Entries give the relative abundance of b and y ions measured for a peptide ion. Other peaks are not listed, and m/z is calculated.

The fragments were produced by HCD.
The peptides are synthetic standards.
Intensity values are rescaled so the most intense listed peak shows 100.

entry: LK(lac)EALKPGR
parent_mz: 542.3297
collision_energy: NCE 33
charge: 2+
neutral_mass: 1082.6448
# m/z|RA|label
175.119|20|y1
232.140|4|y2
314.207|32|b2
329.193|42|y3
385.730|4|y7(2+)
443.250|10|b3
457.288|17|y4
485.788|45|y8(2+)
514.287|14|b4
570.372|16|y5
627.371|6|b5
641.409|45|y6
770.452|100|y7
970.568|10|y8

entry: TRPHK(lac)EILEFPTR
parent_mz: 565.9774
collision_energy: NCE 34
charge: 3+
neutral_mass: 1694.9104
# m/z|RA|label
175.119|22|y1
187.113|2|y3(2+)
246.638|3|b4(2+)
258.156|15|b2
260.648|1|y4(2+)
276.167|2|y2
346.696|40|b5(2+)
355.209|2|b3
373.219|31|y3
411.217|100|b6(2+)
467.759|28|b7(2+)
492.268|42|b4
520.288|55|y4
524.301|5|b8(2+)
588.822|6|b9(2+)
649.330|60|y5
662.356|1|b10(2+)
671.362|1|y10(2+)
692.384|8|b5
710.883|1|b11(2+)
719.888|2|y11(2+)
762.414|64|y6
821.426|32|b6
875.499|26|y7
934.510|11|b7
1004.541|17|y8
1047.595|2|b8
1176.637|4|b9
1204.657|5|y9

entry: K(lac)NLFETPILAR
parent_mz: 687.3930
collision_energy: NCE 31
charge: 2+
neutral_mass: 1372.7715
# m/z|RA|label
175.119|100|y1
246.156|14|y2
315.166|50|b2
359.240|2|y3
428.250|14|b3
472.324|2|y4
508.277|2|b8(2+)
569.377|35|y5
704.361|1|b5
799.467|15|y7
946.536|38|y8
1059.620|37|y9
1173.663|8|y10
1199.667|1|b10

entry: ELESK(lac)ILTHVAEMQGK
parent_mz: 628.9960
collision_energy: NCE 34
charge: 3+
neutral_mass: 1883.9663
# m/z|RA|label
147.113|34|y1
204.134|62|y2
243.134|44|b2
332.193|40|y3
450.224|63|y8(2+)
463.233|29|y4
500.748|53|y9(2+)
557.290|61|y10(2+)
592.276|31|y5
613.832|49|y11(2+)
663.313|100|y6
713.890|38|y12(2+)
757.406|77|y13(2+)
762.381|75|y7
821.927|43|y14(2+)
899.440|56|y8
1000.488|74|y9
1113.572|49|y10
1226.656|24|y11

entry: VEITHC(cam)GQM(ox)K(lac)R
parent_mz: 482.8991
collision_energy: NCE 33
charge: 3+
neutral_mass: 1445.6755
# m/z|RA|label
175.119|100|y1
229.118|33|b2
375.235|7|y2
522.270|4|y3
650.329|5|y4
707.350|27|y5
925.420|13|b8

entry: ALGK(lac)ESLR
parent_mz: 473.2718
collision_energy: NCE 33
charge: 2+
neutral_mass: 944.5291
# m/z|RA|label
175.119|54|y1
185.128|35|b2
242.150|5|b3
288.203|7|y2
352.701|4|y5(2+)
375.235|28|y3
437.753|2|y7(2+)
442.266|1|b4
504.278|51|y4
704.394|14|y5
761.415|100|y6

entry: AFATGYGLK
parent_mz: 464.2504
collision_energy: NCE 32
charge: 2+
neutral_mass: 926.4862
# m/z|RA|label
147.113|19|y1
219.113|54|b2
260.197|6|y2
290.150|7|b3
317.218|11|y3
319.679|2|y6(2+)
355.198|1|y7(2+)
391.198|3|b4
428.732|5|y8(2+)
448.219|1|b5
480.282|7|y4
537.303|15|y5
611.282|1|b6
638.351|38|y6
709.388|100|y7
856.456|5|y8

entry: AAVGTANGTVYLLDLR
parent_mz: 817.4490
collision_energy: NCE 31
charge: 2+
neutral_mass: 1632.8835
# m/z|RA|label
143.081|26|b2
175.119|54|y1
242.150|24|b3
288.203|100|y2
299.171|24|b4
400.219|11|b5
403.230|20|y3
516.314|42|y4
525.303|4|y9(2+)
617.843|3|y11(2+)
629.398|22|y5
696.878|1|y13(2+)
743.368|3|b9
792.461|36|y6
891.530|28|y7
992.578|16|y8
1049.599|54|y9
1163.642|84|y10
1234.679|46|y11
1335.727|7|y12
1392.748|34|y13

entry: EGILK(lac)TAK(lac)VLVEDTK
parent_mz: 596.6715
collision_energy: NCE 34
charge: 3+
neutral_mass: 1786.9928
# m/z|RA|label
147.113|19|y1
187.071|12|b2
248.160|63|y2
300.155|16|b3
363.187|33|y3
413.239|5|b4
492.230|54|y4
493.282|4|b8(2+)
502.287|6|y8(2+)
591.298|89|y5
613.356|18|b5
704.383|100|y6
714.403|6|b6
785.440|15|b7
803.451|79|y7
985.556|14|b8
1003.567|18|y8
1074.604|9|y9
1084.625|5|b9
1175.652|6|y10

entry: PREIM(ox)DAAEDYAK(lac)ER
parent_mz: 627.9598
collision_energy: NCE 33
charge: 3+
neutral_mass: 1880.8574
# m/z|RA|label
175.119|80|y1
288.161|8|y4(2+)
304.162|15|y2
322.165|12|b5(2+)
369.693|11|y5(2+)
379.679|97|b6(2+)
383.204|28|b3
415.197|26|b7(2+)
450.716|10|b8(2+)
496.288|18|b4
504.278|61|y3
572.751|8|b10(2+)
575.315|100|y4
643.323|15|b5
738.378|67|y5
758.350|57|b6
829.387|40|b7
853.405|88|y6
900.424|35|b8
982.448|59|y7
1053.485|56|y8
1144.494|18|b10

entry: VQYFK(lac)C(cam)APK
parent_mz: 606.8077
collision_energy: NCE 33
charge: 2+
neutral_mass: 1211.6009
# m/z|RA|label
147.113|88|y1
228.134|100|b2
244.166|68|y2
315.203|11|y3
391.198|11|b3
411.713|17|y6(2+)

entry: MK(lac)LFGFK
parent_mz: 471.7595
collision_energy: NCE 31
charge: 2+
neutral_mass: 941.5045
# m/z|RA|label
147.113|34|y1
294.181|16|y2
332.164|50|b2
351.203|34|y3
406.239|7|y6(2+)
445.248|15|b3
498.271|51|y4
592.316|2|b4
611.355|100|y5
649.338|2|b5
796.406|1|b6
811.471|63|y6

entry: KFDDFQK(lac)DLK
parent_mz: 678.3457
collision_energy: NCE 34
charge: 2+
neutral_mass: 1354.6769
# m/z|RA|label
147.113|83|y1
260.197|89|y2
276.171|26|b2
375.224|39|y3
391.198|25|b3
506.225|19|b4
575.340|41|y4
703.398|10|y5
781.352|20|b6
850.467|48|y6
965.494|42|y7
981.468|10|b7
1080.521|94|y8
1096.495|60|b8
1209.579|13|b9
1227.589|100|y9

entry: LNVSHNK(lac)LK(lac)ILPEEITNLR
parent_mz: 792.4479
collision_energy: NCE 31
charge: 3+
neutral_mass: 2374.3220
# m/z|RA|label
175.119|6|y1
228.134|7|b2
288.203|2|y2
327.203|1|b3
402.246|2|y3
414.235|4|b4
486.261|28|y8(2+)
489.772|1|b8(2+)
503.294|5|y4
542.803|2|y9(2+)
551.294|2|b5
589.830|31|b9(2+)
599.346|1|y10(2+)
616.378|7|y5
646.372|9|b10(2+)
665.337|1|b6
699.404|1|y11(2+)
702.914|1|b11(2+)
745.420|6|y6
865.453|8|b7
874.463|7|y7
937.025|1|b15(2+)
971.516|100|y8
978.537|15|b8
981.555|1|y15(2+)
1074.605|1|y17(2+)
1084.600|14|y9
1178.653|13|b9
1197.684|6|y10
1291.737|8|b10
1397.800|1|y11
1404.821|3|b11